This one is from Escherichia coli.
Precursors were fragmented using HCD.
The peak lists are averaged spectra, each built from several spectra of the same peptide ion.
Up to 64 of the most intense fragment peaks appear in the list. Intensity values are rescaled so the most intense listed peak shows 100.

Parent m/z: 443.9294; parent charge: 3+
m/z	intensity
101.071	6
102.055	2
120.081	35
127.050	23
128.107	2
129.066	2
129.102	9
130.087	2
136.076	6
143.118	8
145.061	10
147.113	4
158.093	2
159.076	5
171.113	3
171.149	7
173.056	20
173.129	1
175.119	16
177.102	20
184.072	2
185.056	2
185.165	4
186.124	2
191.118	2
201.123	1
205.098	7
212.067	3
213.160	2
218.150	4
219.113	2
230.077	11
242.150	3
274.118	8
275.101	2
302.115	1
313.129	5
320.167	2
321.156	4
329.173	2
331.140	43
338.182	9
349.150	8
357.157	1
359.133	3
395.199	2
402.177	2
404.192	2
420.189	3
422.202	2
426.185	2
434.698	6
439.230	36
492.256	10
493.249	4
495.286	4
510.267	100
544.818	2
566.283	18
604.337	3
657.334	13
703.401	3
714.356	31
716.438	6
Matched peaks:
| m/z | ion |
|---|---|
| 147.113 | y1 |
| 218.150 | y2 |
| 604.337 | y6 |
| 703.401 | y7 |
| 495.286 | y10^2 |
| 544.818 | y11^2 |
| 129.066 | b2 |
| 242.150 | b3 |
| 129.102 | y1-H2O |
| 130.087 | y1-NH3 |
| 201.123 | y2-NH3 |
| 101.071 | a2 |
Potential peptides:
- GAIVTGKVTAVDAK, probable, 90%
PTMs: none
Molecular formula: C58H104N16O19
Calculated mass: 1328.7664 Da
Protein match: Small ribosomal subunit protein bS1 (rpsA, P0AG67)
Taxon: Escherichia coli
Order not shown by the fragments: G1-A2, T5-K7, T9-D12